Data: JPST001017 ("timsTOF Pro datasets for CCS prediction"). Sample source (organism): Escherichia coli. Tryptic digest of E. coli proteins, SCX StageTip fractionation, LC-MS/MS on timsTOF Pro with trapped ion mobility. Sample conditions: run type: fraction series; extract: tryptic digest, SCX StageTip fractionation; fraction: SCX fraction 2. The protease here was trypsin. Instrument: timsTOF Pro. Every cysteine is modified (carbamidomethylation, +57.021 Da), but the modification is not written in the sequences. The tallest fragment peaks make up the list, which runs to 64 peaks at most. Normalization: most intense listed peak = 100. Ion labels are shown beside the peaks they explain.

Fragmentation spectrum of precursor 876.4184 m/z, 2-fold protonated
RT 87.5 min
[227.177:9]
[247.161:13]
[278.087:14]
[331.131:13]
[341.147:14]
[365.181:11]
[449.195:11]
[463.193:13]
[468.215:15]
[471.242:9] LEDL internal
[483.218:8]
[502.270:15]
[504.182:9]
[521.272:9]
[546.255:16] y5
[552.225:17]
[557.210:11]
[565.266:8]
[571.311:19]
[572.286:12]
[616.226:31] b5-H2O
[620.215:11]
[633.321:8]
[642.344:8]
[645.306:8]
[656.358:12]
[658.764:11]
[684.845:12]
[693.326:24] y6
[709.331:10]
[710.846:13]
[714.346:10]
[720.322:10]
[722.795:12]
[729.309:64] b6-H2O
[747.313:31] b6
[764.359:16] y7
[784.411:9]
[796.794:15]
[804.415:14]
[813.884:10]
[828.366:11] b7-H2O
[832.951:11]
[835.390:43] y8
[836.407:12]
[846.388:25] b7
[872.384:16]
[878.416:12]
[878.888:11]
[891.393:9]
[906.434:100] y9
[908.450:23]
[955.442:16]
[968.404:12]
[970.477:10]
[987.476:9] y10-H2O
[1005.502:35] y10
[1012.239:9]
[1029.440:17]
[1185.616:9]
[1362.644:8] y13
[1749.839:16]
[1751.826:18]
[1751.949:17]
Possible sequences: {"EM(+15.99)LEDLVAAAFNDAAR": "high, 90%"}
Formula: C74H118N20O27S
Monoisotopic mass: 1750.8196 Da
Explained intensity: 41%
Cleavages seen: 7 of 15
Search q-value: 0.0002
Protein: Nucleoid-associated protein YbaB (ybaB, P0A8B7)
Location: 67-82
Organism: Escherichia coli
Precursor neutral mass: 1750.822 Da